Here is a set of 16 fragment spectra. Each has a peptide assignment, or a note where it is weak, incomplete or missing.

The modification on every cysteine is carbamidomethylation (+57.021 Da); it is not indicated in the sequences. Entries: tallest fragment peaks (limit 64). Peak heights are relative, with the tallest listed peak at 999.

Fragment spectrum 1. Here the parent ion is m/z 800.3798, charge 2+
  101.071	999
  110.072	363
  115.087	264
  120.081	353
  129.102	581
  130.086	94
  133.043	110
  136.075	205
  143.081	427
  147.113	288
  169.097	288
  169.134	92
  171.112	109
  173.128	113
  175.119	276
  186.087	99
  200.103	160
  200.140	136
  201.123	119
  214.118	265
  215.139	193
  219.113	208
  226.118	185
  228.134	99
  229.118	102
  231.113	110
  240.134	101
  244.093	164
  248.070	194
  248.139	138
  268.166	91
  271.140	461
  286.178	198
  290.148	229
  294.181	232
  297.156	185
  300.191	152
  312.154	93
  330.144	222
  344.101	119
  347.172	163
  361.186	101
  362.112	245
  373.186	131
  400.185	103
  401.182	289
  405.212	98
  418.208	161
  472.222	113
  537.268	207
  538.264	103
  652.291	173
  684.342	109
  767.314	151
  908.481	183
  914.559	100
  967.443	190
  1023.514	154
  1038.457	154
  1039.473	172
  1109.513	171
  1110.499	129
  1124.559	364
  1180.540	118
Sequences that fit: {"AAQFAAASLDDNEFK picked at isotope +2": 0.99}
Molecular formula: C70H104N18O25
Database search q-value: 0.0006
From protein: Mannose-6-phosphate isomerase (103E1.170, Q870Y1)
Assigned peaks:
- 101.071: imm Q
- 129.102: y1-H2O
- 271.140: b3
- 143.081: b2
- 120.081: imm F
- 401.182: b4-NH3
- 147.113: y1
- 214.118: internal-AAA
- 115.087: a2
- 294.181: y2
- 290.148: internal-FAA
- 537.268: y4
- 967.443: y8
- 652.291: y5
- 1109.513: y10
- 347.172: internal-AQF
- 418.208: b4
- 1038.457: y9
- 767.314: y6
- 1180.540: y11
- 472.222: b5-NH3
- 361.186: internal-FAAA
- 405.212: y3-H2O
- 130.086: y1-NH3

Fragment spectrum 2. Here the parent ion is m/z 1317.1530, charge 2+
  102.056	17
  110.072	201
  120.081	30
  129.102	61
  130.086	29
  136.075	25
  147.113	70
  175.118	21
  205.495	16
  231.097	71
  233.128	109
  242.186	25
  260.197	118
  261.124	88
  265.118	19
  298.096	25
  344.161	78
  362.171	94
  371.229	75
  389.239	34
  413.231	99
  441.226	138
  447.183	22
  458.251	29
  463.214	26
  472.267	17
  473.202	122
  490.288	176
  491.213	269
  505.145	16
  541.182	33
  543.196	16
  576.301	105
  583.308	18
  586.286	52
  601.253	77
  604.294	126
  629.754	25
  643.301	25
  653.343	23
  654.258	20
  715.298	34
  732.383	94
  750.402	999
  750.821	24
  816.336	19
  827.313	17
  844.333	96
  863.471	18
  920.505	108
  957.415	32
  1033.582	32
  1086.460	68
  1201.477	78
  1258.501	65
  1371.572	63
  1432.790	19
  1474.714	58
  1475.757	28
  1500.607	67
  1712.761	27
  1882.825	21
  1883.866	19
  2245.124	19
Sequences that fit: {"FGVHCNELEDGIEVIGIPYTELK picked at isotope +1": 0.99}
Molecular formula: C118H182N28O38S
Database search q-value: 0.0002
From protein: Pentafunctional AROM polypeptide (aro-1, Q8X071)
Assigned peaks:
- 750.402: y6
- 491.213: internal-PYTE
- 110.072: imm H
- 490.288: y4
- 441.226: b4
- 604.294: internal-PYTEL
- 260.197: y2
- 233.128: internal-PY-CO
- 920.505: y8
- 844.333: b7
- 362.171: internal-PYT
- 732.383: y6-H2O
- 261.124: internal-PY
- 344.161: internal-PYT-H2O
- 1201.477: b10
- 601.253: b5
- 371.229: y3-H2O
- 231.097: internal-TE
- 147.113: y1
- 1086.460: b9
- 1500.607: b13
- 1258.501: b11
- 1371.572: b12
- 129.102: y1-H2O
- 715.298: b6
- 389.239: y3
- 541.182: internal-HCNE
- 957.415: b8
- 1033.582: y9
- 120.081: imm F
- 130.086: y1-NH3
- 1712.761: b15
- 136.075: imm Y
- 242.186: y2-H2O
- 298.096: internal-HC
- 629.754: b11++
- 750.821: b13++
- 653.343: y5
- 816.336: a7
- 265.118: internal-YT
- 863.471: y7
- 472.267: y4-H2O
- 102.056: imm E
- 827.313: b7-NH3

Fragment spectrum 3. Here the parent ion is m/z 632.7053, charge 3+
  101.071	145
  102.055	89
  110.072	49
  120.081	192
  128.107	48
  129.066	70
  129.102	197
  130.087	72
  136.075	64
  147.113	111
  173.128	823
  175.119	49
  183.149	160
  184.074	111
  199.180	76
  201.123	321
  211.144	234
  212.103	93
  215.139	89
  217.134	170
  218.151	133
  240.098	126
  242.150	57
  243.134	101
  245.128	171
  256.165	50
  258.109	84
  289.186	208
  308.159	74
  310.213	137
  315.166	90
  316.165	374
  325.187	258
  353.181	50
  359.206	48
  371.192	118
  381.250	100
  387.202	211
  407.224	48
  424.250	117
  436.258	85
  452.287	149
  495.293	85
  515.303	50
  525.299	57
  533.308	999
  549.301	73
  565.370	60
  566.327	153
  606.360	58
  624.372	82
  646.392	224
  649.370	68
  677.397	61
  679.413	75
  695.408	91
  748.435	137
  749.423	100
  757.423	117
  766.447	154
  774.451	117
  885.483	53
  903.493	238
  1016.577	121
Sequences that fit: {"TVNPLVAAIIEQLPFAAK picked at isotope +1": 0.99}
Molecular formula: C89H147N21O24
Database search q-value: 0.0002
From protein: Ribosome biogenesis protein Urb1 (NCU16779, V5IMD8)
Assigned peaks:
- 533.308: y5
- 173.128: a2
- 316.165: internal-PFA
- 201.123: b2
- 325.187: internal-NPL
- 903.493: y8
- 211.144: internal-PL
- 646.392: y6
- 387.202: internal-PFAA
- 289.186: y3
- 129.102: y1-H2O
- 120.081: imm F
- 245.128: internal-PF
- 217.134: internal-PF-CO
- 183.149: internal-PL-CO
- 766.447: b8
- 452.287: internal-PLVAA
- 101.071: imm Q
- 310.213: internal-PLV
- 748.435: b8-H2O
- 218.151: y2
- 240.098: internal-EQ-H2O
- 1016.577: y9
- 371.192: internal-IEQ
- 774.451: y7
- 757.423: y7-NH3
- 147.113: y1
- 243.134: internal-IE
- 749.423: b8-NH3
- 381.250: internal-PLVA
- 212.103: internal-NP
- 695.408: b7
- 315.166: b3
- 215.139: internal-IE-CO
- 102.055: imm E
- 436.258: y4
- 258.109: internal-EQ
- 624.372: b6
- 130.087: y1-NH3
- 677.397: b7-H2O
- 565.370: internal-PLVAAI
- 606.360: b6-H2O
- 242.150: internal-QL
- 525.299: b5
- 885.483: y8-H2O
- 256.165: internal-AAI
- 353.181: internal-IEQ-H2O

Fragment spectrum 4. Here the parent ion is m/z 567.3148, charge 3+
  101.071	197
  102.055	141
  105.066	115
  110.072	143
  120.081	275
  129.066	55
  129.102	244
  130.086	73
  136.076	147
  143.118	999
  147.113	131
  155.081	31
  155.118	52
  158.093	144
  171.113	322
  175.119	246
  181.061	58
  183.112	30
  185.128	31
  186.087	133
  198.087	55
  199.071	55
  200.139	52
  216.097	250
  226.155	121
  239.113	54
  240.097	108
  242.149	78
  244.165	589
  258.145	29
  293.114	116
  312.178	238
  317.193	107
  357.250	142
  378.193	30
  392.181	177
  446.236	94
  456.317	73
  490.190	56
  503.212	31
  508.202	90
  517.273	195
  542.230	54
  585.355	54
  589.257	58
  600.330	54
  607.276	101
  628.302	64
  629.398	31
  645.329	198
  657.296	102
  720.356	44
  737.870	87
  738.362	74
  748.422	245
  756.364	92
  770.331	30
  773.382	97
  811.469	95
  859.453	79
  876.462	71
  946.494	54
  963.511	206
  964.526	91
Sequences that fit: {"KLLQEQALQQAEAAR picked at isotope +3": 0.90}
Molecular formula: C72H125N23O24
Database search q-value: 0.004
From protein: Eukaryotic translation initiation factor 3 subunit A (eif3a, Q7RWT1)
Assigned peaks:
- 175.119: y1
- 645.329: y6
- 101.071: imm Q
- 517.273: y5
- 158.093: y1-NH3
- 102.055: imm E
- 317.193: y3
- 811.469: b7
- 446.236: y4
- 756.364: y7-NH3
- 628.302: y6-NH3
- 378.193: y7-H2O++

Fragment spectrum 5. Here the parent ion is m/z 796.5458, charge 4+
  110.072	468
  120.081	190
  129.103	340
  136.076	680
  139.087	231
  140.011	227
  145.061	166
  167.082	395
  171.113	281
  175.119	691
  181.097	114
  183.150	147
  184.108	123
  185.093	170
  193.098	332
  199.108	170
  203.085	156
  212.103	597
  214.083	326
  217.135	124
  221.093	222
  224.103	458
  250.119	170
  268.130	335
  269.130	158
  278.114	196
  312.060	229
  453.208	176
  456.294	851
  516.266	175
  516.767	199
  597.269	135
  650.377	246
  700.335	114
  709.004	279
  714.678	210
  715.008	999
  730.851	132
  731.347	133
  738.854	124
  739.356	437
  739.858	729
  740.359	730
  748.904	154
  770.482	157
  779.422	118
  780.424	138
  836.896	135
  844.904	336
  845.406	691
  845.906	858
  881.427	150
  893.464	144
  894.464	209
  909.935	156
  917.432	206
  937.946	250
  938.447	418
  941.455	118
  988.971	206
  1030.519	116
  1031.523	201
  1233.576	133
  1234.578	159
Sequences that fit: none found

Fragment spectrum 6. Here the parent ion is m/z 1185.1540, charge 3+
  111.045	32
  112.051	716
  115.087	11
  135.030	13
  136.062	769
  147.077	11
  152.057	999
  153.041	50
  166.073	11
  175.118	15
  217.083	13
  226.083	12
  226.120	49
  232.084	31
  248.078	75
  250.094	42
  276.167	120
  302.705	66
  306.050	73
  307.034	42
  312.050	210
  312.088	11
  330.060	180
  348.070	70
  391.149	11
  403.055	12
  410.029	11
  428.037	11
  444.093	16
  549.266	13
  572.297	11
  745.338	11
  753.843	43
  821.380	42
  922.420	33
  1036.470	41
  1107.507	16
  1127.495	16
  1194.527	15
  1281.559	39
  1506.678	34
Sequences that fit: {"SSTDSEAGAGSEKES(ph)PSEETPQSSANTGSQSADTR picked at isotope +1": 0.40, "SSTDSEAGAGSEKESPSEET(ph)PQSSANTGSQSADTR picked at isotope +1": 0.15, "SSTDS(ph)EAGAGSEKESPSEETPQSSANTGSQSADTR picked at isotope +1": 0.15, "SSTDSEAGAGS(ph)EKESPSEETPQSSANTGSQSADTR picked at isotope +1": 0.05, "none of these": 0.25}
The peaks do not settle the modification site.
Assigned peaks (top candidate):
- 276.167: y2
- 753.843: y15++
- 821.380: y8
- 1036.470: y10
- 1281.559: y13
- 1506.678: y15
- 922.420: y9
- 1107.507: y11
- 1194.527: y12
- 175.118: y1
- 549.266: y5
- 745.338: y15-NH3++
- 391.149: b4
- 147.077: a2

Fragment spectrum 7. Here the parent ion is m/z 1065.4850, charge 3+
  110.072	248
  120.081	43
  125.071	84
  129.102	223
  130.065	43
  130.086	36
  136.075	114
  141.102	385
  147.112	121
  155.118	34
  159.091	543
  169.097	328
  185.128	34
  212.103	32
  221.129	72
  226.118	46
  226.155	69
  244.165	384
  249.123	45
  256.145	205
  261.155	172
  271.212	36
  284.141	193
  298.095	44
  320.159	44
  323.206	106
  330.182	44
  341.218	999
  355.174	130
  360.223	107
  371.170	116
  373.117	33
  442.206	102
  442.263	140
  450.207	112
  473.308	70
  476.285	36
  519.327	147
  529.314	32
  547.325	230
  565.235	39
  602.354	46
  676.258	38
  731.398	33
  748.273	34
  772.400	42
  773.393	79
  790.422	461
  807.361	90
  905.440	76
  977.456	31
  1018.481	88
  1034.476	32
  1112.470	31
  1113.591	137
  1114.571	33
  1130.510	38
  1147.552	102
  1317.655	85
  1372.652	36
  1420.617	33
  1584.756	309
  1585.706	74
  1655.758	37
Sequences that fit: {"APWSMDDNLVHCSYEAGILEDPNHTPPK picked at isotope +1": 0.65, "APWSMDDN(deam)LVHCSYEAGILEDPNHTPPK": 0.20}
Deamidation and a 13C precursor both add about 1 Da.
From protein: Argininosuccinate synthase (arg-1, V5IPG7)
Assigned peaks (top candidate):
- 341.218: y3
- 159.091: imm W
- 790.422: y7
- 141.102: a2
- 244.165: y2
- 169.097: b2
- 110.072: imm H
- 129.102: y1-H2O
- 442.263: y4
- 355.174: b3
- 147.112: y1
- 371.170: internal-PWS
- 136.075: imm Y
- 450.207: internal-PNHT
- 323.206: y3-H2O
- 1147.552: y10
- 442.206: b4
- 1317.655: y12
- 773.393: y7-NH3
- 905.440: y8
- 226.155: y2-H2O
- 298.095: internal-HC
- 772.400: y7-H2O
- 1130.510: y20-NH3++
- 130.086: y1-NH3
- 1034.476: y9
- 212.103: internal-PN
- 1112.470: b10-NH3

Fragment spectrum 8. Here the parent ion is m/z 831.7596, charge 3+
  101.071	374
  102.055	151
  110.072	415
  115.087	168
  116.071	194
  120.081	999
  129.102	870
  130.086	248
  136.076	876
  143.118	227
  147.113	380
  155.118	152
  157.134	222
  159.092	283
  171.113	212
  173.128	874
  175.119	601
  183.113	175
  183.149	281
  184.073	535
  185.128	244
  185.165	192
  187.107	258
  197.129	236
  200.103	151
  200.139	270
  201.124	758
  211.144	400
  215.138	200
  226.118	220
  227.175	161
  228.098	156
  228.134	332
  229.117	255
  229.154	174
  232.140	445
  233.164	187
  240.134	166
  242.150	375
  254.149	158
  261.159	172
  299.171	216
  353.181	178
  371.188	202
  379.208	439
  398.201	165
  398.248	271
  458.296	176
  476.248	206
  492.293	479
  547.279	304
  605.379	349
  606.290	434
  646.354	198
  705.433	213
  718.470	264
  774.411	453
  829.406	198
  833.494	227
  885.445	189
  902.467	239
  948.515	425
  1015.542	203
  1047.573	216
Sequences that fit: {"TVVESNQAIATSDEVDDLILFGR picked at isotope +1": 0.99}
Molecular formula: C107H174N28O40
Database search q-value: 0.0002
From protein: Ribosomal RNA-processing protein 12 (NCU01675, Q1K5H7)
Assigned peaks:
- 120.081: imm F
- 173.128: a2
- 201.124: b2
- 175.119: y1
- 492.293: y4
- 232.140: y2
- 379.208: y3
- 948.515: y8
- 101.071: imm Q
- 605.379: y5
- 718.470: y6
- 833.494: y7
- 1047.573: y9
- 829.406: b8
- 183.113: b2-H2O
- 102.055: imm E

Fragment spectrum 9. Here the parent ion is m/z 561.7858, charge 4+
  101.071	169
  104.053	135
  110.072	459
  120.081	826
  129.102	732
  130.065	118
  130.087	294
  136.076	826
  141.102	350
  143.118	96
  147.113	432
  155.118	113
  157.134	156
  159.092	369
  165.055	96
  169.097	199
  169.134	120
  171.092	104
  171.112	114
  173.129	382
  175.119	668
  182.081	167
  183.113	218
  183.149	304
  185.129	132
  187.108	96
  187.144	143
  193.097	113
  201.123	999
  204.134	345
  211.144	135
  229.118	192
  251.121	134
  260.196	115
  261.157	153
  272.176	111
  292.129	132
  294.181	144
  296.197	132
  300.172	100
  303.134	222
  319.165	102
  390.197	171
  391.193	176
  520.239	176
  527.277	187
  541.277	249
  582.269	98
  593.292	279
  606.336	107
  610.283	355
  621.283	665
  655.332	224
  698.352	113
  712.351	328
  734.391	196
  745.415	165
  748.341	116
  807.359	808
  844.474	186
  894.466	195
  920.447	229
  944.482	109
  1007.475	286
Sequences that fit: {"LGVYRPEEHIDNPLGYADGK picked at isotope +1": 0.99}
Molecular formula: C100H151N27O32
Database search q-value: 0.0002
From protein: Glycine rich protein (het-c, Q7RW88)
Assigned peaks:
- 136.076: imm Y
- 129.102: y1-H2O
- 110.072: imm H
- 147.113: y1
- 610.283: y6
- 204.134: y2
- 712.351: b12++
- 130.087: y1-NH3
- 541.277: b9++
- 655.332: b11++
- 390.197: y4
- 292.129: internal-GYA
- 171.112: b2
- 944.482: b8
- 319.165: y3
- 143.118: a2
- 187.108: y2-NH3

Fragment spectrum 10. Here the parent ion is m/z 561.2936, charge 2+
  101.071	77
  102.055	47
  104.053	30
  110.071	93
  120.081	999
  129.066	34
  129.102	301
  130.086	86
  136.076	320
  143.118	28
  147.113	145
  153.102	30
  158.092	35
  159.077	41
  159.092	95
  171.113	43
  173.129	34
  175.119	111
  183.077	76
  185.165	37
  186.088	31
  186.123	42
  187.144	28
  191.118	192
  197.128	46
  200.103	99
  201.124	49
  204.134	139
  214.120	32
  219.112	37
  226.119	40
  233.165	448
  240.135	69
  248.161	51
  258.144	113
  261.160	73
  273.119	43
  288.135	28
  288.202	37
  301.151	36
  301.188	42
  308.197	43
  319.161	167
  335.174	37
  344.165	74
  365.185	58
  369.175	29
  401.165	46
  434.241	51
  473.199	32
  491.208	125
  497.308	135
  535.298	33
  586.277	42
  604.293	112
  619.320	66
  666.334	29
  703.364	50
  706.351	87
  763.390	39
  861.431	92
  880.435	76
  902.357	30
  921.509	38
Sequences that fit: {"FISAVLGDN(deam)GK": 0.99}
Molecular formula: C50H80N12O17
Mass error: -3.4 ppm
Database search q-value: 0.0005
From protein: Profilin (NCU06397, V5IQ46)
Assigned peaks:
- 120.081: imm F
- 233.165: a2
- 129.102: y1-H2O
- 319.161: y3
- 147.113: y1
- 204.134: y2
- 491.208: y5
- 258.144: internal-SAV
- 604.293: y6
- 861.431: y9
- 130.086: y1-NH3
- 261.160: b2
- 240.135: internal-SAV-H2O
- 703.364: y7
- 201.124: internal-IS
- 401.165: internal-LGDN(deam)
- 171.113: internal-AV
- 186.123: y2-H2O
- 586.277: y6-H2O
- 159.077: internal-SA
- 301.151: y3-H2O
- 173.129: internal-IS-CO
- 473.199: y5-H2O
- 143.118: internal-AV-CO

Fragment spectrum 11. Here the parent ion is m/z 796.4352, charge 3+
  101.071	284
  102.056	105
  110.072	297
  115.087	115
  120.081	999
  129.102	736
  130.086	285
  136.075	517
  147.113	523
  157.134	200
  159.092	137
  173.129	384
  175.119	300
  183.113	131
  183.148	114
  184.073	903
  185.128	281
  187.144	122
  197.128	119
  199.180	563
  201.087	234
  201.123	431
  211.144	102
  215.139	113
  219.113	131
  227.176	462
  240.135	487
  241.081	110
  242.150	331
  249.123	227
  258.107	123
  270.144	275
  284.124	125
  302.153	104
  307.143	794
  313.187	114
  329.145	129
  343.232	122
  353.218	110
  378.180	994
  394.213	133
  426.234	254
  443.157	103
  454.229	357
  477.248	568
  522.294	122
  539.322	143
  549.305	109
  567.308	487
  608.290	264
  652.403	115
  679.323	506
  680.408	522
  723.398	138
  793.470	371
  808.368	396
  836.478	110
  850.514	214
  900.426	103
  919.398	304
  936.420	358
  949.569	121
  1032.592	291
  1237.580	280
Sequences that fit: {"LLGPDAIIGVTVSTIQEAMVACK picked at isotope +1": 0.99}
Molecular formula: C104H180N26O33S2
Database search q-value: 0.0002
From protein: Thiamine-phosphate pyrophosphorylase (NCU11173, A7UVT5)
Assigned peaks:
- 378.180: y3
- 307.143: y2
- 129.102: y1-H2O
- 477.248: y4
- 199.180: a2
- 147.113: y1
- 680.408: b7
- 679.323: y6
- 567.308: b6
- 227.176: b2
- 201.123: internal-VT
- 808.368: y7
- 173.129: internal-VT-CO
- 793.470: b8
- 936.420: y8
- 242.150: internal-IQ
- 919.398: y8-NH3
- 1032.592: b11-H2O
- 130.086: y1-NH3
- 101.071: imm Q
- 185.128: internal-AI
- 1237.580: y11
- 608.290: y5
- 201.087: internal-EA
- 850.514: b9
- 157.134: internal-AI-CO
- 539.322: a6
- 183.113: internal-VT-H2O
- 329.145: internal-QEA
- 284.124: internal-PDA
- 258.107: internal-QE
- 187.144: internal-TI-CO
- 949.569: b10
- 197.128: internal-TI-H2O
- 652.403: a7
- 215.139: internal-TI
- 549.305: b6-H2O
- 102.056: imm E
- 302.153: internal-AMV

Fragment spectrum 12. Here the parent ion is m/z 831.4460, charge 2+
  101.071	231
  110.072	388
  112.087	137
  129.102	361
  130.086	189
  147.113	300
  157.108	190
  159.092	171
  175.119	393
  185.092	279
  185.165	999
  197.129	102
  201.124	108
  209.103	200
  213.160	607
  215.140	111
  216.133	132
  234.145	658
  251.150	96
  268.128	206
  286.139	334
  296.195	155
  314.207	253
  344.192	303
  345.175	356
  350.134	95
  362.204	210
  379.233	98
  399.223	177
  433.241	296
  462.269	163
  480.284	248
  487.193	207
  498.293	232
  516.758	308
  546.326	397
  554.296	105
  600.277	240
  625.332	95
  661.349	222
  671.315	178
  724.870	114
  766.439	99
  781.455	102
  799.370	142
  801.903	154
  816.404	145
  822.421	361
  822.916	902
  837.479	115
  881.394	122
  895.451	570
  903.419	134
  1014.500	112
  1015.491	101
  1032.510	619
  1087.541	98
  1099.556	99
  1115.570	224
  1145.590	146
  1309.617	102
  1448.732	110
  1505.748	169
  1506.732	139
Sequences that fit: {"LVTTTIHAYDLAQSK picked at isotope +1": 0.99}
Molecular formula: C74H121N19O24
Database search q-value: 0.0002
From protein: Inorganic phosphate transporter (NCU08743, Q7SCF2)
Assigned peaks:
- 185.165: a2
- 822.916: prec-NH3++ iso1
- 234.145: y2
- 1032.510: y9
- 213.160: b2
- 895.451: y8
- 546.326: y5
- 110.072: imm H
- 129.102: y1-H2O
- 822.421: prec-NH3++
- 345.175: y3-NH3
- 516.758: y9++
- 344.192: y3-H2O
- 147.113: y1
- 433.241: y4
- 314.207: b3
- 498.293: b5-H2O
- 101.071: imm Q
- 1115.570: b10
- 661.349: y6
- 362.204: y3
- 487.193: internal-HAYD
- 209.103: internal-HA
- 130.086: y1-NH3
- 296.195: b3-H2O
- 1145.590: y10
- 216.133: y2-H2O
- 837.479: b8
- 724.870: y13++
- 1014.500: y9-H2O
- 215.140: internal-TI
- 1448.732: y13
- 201.124: internal-VT
- 197.129: internal-TI-H2O
- 1015.491: y9-NH3
- 766.439: b7
- 251.150: internal-IH
- 350.134: internal-AYD

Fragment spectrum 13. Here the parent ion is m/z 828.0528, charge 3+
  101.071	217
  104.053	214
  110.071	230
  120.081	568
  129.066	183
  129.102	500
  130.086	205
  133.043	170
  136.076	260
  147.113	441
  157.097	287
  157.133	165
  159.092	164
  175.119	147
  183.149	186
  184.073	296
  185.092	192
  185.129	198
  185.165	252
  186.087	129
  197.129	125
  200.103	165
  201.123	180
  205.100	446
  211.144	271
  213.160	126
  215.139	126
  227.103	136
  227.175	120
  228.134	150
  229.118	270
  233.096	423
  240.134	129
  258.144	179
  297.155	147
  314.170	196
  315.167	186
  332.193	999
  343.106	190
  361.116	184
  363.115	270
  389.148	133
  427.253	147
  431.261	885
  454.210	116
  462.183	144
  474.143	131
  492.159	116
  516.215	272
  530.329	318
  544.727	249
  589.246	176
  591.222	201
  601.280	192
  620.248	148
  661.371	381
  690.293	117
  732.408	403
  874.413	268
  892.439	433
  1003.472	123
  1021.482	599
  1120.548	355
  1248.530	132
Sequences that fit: {"TMLNCIDNSGAALVECAMVVGQK picked at isotope +1": 0.80, "TMLNCIDN(deam)SGAALVECAMVVGQK": 0.15}
Deamidation and a 13C precursor both add about 1 Da.
From protein: Large ribosomal subunit protein uL14m (mrpl38, Q7SBJ8)
Assigned peaks (top candidate):
- 332.193: y3
- 431.261: y4
- 1021.482: y9
- 129.102: y1-H2O
- 205.100: a2
- 147.113: y1
- 892.439: y8
- 233.096: b2
- 732.408: y7
- 661.371: y6
- 1120.548: y10
- 530.329: y5
- 157.097: internal-VG
- 363.115: internal-CAM
- 229.118: internal-ID
- 185.165: internal-LV-CO
- 101.071: imm Q
- 104.053: imm M
- 130.086: y1-NH3
- 185.129: internal-AL
- 343.106: internal-ECA-H2O
- 315.167: y3-NH3
- 361.116: internal-ECA
- 129.066: internal-GA
- 201.123: internal-ID-CO
- 258.144: y2-NH3
- 133.043: imm C(cam)
- 157.133: internal-AL-CO
- 200.103: internal-GAA
- 228.134: internal-LN
- 620.248: b5
- 462.183: internal-CAMV
- 389.148: internal-CID
- 1248.530: b12
- 186.087: internal-GQ
- 213.160: internal-LV
- 1003.472: y9-H2O
- 492.159: internal-ECAM

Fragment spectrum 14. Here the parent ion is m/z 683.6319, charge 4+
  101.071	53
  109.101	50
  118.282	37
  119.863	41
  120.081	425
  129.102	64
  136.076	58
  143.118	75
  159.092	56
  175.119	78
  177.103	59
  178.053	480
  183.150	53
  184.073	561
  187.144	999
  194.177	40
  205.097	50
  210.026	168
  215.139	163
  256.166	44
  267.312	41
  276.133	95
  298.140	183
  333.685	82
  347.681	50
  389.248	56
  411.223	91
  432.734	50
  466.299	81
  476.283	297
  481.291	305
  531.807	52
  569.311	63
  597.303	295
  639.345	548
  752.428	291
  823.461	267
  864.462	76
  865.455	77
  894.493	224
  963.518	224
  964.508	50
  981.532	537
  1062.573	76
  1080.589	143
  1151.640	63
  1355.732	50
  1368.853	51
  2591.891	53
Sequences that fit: {"TIPAELWPLGVVVGFAVSAAIYSITR picked at isotope +1": 0.90}
Molecular formula: C130H204N30O34
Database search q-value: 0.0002
From protein: NADH-ubiquinone reductase complex 1 MLRQ subunit (NCU06740, Q1K8U3)
Assigned peaks:
- 187.144: a2
- 639.345: y5
- 981.532: y9
- 120.081: imm F
- 476.283: y4
- 597.303: internal-PAELW
- 752.428: y6
- 823.461: y7
- 894.493: y8
- 963.518: y9-H2O
- 298.140: internal-PAE
- 215.139: b2
- 1080.589: y10
- 276.133: internal-GFA
- 411.223: internal-IPAE
- 466.299: internal-PLGVV
- 175.119: y1
- 1151.640: y11
- 177.103: internal-GF-CO
- 136.076: imm Y
- 159.092: imm W
- 389.248: y3
- 531.807: y10-H2O++
- 964.508: y9-NH3
- 205.097: internal-GF
- 1355.732: y13
- 256.166: internal-GVV

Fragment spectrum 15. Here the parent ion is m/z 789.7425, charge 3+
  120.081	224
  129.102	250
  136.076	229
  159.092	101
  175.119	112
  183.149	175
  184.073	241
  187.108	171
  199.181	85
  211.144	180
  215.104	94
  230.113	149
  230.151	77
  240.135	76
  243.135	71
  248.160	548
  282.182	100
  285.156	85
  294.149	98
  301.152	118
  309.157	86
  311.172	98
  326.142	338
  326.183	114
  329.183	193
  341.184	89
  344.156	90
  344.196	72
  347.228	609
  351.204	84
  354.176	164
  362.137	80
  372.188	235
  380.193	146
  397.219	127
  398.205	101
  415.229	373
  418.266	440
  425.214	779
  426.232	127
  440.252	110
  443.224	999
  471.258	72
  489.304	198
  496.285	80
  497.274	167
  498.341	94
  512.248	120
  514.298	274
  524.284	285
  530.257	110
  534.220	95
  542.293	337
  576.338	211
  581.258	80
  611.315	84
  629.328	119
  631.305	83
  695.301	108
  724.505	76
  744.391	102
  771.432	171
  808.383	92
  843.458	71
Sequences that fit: {"ATDTYIPLASALLEVLNSAEM(ox)K picked at isotope +1": 0.60, "none of these": 0.40}
Assigned peaks:
- 129.102: y1-H2O
- 136.076: imm Y
- 695.301: y6
- 744.391: y7-CH4SO
- 294.149: y2
- 534.220: b5-H2O
- 808.383: y7
- 631.305: y6-CH4SO
- 581.258: y5
- 230.151: y2-CH4SO
- 843.458: y8-CH4SO

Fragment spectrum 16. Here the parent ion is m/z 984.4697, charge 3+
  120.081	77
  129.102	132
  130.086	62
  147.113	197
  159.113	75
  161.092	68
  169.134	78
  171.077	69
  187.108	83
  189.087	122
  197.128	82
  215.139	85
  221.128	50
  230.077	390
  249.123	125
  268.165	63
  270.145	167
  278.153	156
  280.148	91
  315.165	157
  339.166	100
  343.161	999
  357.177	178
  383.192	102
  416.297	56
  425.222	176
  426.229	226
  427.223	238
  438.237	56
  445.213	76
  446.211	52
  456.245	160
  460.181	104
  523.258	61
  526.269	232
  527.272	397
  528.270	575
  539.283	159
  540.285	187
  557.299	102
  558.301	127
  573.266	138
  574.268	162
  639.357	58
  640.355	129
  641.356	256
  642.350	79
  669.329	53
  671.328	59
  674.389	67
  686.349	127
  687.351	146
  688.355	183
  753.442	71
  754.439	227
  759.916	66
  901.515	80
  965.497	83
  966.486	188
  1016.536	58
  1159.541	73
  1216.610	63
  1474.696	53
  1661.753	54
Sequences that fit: {"TSVSVGTPVADQFADEEAEDQVEELRK picked at isotope +2": 0.90}
Molecular formula: C124H197N33O50
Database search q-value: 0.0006
From protein: Orotidine 5'-phosphate decarboxylase (pyr-4, P05035)
Assigned peaks:
- 147.113: y1
- 357.177: b4-H2O
- 270.145: b3-H2O
- 456.245: b5-H2O
- 129.102: y1-H2O
- 189.087: b2
- 901.515: y7
- 120.081: imm F
- 1159.541: y20++
- 171.077: b2-H2O
- 161.092: a2
- 674.389: y5
- 1216.610: y10
- 130.086: y1-NH3
- 1016.536: y8
- 416.297: y3
- 1474.696: y12

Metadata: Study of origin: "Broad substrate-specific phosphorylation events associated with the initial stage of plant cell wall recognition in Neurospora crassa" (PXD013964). Source species: Neurospora crassa. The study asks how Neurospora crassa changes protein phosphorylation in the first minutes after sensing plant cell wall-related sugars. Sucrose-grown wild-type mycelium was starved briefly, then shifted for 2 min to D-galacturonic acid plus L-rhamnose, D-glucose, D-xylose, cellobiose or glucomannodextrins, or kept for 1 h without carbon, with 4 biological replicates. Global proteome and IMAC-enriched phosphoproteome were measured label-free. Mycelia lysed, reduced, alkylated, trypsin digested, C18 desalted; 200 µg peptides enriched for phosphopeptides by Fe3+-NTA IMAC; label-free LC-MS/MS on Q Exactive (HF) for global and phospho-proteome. The digestion used trypsin.